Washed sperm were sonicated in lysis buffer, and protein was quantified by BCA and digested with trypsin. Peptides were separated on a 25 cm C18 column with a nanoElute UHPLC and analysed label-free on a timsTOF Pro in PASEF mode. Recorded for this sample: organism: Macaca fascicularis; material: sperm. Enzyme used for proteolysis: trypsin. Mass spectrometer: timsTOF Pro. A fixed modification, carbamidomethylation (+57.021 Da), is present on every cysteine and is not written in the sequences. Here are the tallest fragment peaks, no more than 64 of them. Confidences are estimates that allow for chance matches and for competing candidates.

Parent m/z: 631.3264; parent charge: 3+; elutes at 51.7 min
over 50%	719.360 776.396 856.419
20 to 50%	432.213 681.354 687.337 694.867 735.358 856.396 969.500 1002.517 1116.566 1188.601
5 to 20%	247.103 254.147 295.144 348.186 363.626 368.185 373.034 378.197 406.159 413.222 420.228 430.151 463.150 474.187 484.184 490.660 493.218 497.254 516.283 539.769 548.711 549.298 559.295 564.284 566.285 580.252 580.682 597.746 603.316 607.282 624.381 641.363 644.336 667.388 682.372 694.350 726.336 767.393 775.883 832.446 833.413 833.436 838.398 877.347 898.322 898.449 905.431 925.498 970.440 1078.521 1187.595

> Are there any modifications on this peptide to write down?
No, nothing to report.

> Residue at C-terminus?
Residue: arginine (R).

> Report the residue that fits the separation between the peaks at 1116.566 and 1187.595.
The residue mass of alanine (A) is 71.037, which matches the gap of 71.029.

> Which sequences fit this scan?
PMLYTVAFLHSTVQER
Chance of being right: 99%

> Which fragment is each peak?
| m/z | ion |
|---|---|
| 432.213 | y3 |
| 719.360 | y6 |
| 856.419 | y7 |
| 969.500 | y8 |
| 1116.566 | y9 |
| 1187.595 | y10 |
| 694.350 | y12^2 |
| 775.883 | y13^2 |
| 832.446 | y14^2 |
| 776.396 | b7 |
| 681.354 | b12^2 |
| 838.398 | y7-18 |
| 767.393 | y13-17^2 |
| 687.337 | b6-18 |
| 905.431 | b8-18 |
| 378.197 | LYT internal |

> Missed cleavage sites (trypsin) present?
The peptide contains none.